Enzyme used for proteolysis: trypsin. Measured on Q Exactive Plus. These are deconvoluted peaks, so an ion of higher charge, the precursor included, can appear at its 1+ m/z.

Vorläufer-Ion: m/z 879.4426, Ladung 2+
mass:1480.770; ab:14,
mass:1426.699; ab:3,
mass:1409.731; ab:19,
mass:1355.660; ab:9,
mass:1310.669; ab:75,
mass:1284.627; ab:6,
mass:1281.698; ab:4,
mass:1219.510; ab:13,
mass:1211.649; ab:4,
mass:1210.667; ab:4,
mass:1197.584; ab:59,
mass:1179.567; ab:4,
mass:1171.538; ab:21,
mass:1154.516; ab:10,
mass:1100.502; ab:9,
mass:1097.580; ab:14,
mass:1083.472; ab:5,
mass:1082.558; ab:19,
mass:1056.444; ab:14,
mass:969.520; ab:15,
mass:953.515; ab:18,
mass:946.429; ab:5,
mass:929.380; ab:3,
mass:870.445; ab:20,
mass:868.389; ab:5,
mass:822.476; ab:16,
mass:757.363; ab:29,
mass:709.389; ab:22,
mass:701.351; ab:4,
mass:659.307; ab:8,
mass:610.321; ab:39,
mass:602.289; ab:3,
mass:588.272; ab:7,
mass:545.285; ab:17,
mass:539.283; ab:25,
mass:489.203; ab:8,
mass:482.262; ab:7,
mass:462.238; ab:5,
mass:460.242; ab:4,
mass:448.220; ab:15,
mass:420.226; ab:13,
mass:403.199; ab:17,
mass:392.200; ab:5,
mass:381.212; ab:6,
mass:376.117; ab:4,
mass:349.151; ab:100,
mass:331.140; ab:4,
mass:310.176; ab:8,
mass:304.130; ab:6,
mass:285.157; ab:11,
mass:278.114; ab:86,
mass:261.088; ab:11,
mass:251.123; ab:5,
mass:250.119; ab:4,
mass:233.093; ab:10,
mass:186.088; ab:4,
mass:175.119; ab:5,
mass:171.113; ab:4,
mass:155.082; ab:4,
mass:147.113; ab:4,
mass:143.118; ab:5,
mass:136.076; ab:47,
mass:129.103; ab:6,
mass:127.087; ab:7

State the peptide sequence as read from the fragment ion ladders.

Precursor: m/z 879.4426; charge: 2+; neutral mass: 1756.871 Da.

The y ions, taken from the C-terminus, build up from water plus a proton (19.018):
y1 147.113: +128.095 = K
y2 310.176: +163.063 = Y
y3 381.212: +71.036 = A
y4 482.262: +101.050 = T
y5 539.283: +57.021 = G
y6 610.321: +71.038 = A
y7 709.389: +99.068 = V
y8 822.476: +113.087 = L/I
y9 953.515: +131.039 = M
y10 1082.558: +129.043 = E
y11 1197.584: +115.026 = D
y12 1310.669: +113.085 = L/I
y13 1409.731: +99.062 = V
y14 1480.770: +71.039 = A
Delta mass, final y ion to intact peptide (MH+): 277.11 = possibly N + Y (order not shown)

The b series is read from the N-terminus and starts from a proton (1.007):
b2 278.114: +277.107 = possibly N + Y (order not shown)
b3 349.151: +71.037 = A
b4 448.220: +99.069 = V

From these steps alone: <277.107>AVLDEMLVAGTAYK. L stands for leucine or isoleucine, which have the same mass.

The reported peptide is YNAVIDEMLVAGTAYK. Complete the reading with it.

277.107 Da is YN, whose residues add up to 277.106.
Whole peptide: calculated 1756.871 Da, measured 1756.871.

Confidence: 0.99
Peaks accounted for: y1-H2O (129.103) | imm Y (136.076) | int AV-CO (143.118) | y1 (147.113) | int AV (171.113) | int NA (186.088) | a2 (250.119) | b2-NH3 (261.088) | b2 (278.114) | int NAV (285.157) | y2 (310.176) | b3-H2O (331.140) | b3 (349.151) | int DEM (376.117) | y3 (381.212) | a4 (420.226) | b4 (448.220) | y4 (482.262) | int IDEM (489.203) | y5 (539.283) | y6 (610.321) | b6-NH3 (659.307) | y7 (709.389) | y8 (822.476) | parent-H2O^2 (870.445) | y9 (953.515) | y10 (1082.558) | y11-H2O (1179.567) | y11 (1197.584) | y12 (1310.669) | y13 (1409.731) | y14 (1480.770)